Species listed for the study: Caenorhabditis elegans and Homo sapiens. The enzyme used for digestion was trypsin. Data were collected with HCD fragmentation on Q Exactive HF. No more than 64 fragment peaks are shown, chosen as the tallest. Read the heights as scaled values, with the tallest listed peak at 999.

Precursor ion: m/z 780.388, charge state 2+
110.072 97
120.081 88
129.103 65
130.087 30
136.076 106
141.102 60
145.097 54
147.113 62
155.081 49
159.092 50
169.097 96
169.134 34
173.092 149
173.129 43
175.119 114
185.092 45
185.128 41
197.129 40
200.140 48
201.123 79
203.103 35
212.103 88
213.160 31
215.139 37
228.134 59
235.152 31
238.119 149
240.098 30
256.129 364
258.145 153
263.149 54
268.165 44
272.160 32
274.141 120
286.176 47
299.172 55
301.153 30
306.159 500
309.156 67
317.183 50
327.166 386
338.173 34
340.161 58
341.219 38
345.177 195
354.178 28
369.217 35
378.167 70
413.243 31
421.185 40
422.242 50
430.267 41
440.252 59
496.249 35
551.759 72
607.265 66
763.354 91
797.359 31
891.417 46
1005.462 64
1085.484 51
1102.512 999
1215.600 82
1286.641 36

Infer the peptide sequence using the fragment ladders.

The precursor's neutral mass is 1558.761 Da, given m/z 780.388 and charge 2+.

The y ions, taken from the C-terminus, build up from water plus a proton (19.018):
y1 175.119: +156.101 = R
y2 306.159: +131.040 = M
y3 421.185: +115.026 = D
y4 607.265: +186.080 = W
y? 763.354: +156.089 = tentatively R, or G + V, order unknown
y? 891.417: +128.063 = Q
y? 1005.462: +114.045 = N
y? 1102.512: +97.050 = P
y? 1215.600: +113.088 = L/I
y? 1286.641: +71.041 = A
Intact peptide (MH+) less the final y ion: 273.13 = tentatively C(+57.02) + L/I, or S + W, order unknown

b ladder (N-terminus first), start = proton (1.007):
b2 173.092: +172.085 = tentatively A + T, order unknown
b3 274.141: +101.049 = T
b4 345.177: +71.036 = A

These steps get as far as (172.085 Da)TALPNQ(156.089 Da)WDMR, leaving the gaps open. Mass does not tell L from I, so L stands for either.

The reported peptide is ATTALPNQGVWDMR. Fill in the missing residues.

AT weighs 172.085, for the gap of 172.085.
GV weighs 156.090, for the gap of 156.089.
Calculated mass 1558.756 Da; observed 1558.761 Da.

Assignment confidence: secure
Ion assignments:
a2: 145.097
b2-H2O: 155.081
imm. W: 159.092
b2: 173.092
y1: 175.119
internal-TT-H2O: 185.092
internal-AL: 185.128
internal-TT: 203.103
internal-PN: 212.103
b3-H2O: 256.129
internal-TAL-H2O: 268.165
b3: 274.141
internal-TAL: 286.176
y2: 306.159
a4: 317.183
b4-H2O: 327.166
internal-PNQ: 340.161
b4: 345.177
y3: 421.185
b5-H2O: 440.252
internal-PNQGV: 496.249
y9++: 551.759
y4: 607.265
y6: 763.354
y7: 891.417
y8: 1005.462
y9-NH3: 1085.484
y9: 1102.512
y10: 1215.600
y11: 1286.641